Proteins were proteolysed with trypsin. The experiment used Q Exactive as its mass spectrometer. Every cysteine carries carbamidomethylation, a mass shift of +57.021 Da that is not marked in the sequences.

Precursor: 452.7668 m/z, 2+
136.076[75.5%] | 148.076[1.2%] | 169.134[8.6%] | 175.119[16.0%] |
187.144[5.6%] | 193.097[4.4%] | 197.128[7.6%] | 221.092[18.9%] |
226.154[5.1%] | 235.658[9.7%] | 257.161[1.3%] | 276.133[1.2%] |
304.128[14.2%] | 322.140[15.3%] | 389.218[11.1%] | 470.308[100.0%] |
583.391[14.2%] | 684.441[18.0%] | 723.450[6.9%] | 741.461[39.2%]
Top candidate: YGTLPVVR
Probability: 0.98
Elemental formula: C42H69N11O11 | Calculated mass: 903.5178 Da | Mass error: +1.4 ppm
What each peak is: imm(Y) at 136.076, int(PV-28) at 169.134, y1 at 175.119, a2 at 193.097, int(PV) at 197.128, b2 at 221.092, y4^2+ at 235.658, y2-17 at 257.161, b3-18 at 304.128, b3 at 322.140, y4 at 470.308, y5 at 583.391, y6 at 684.441, y7-18 at 723.450, y7 at 741.461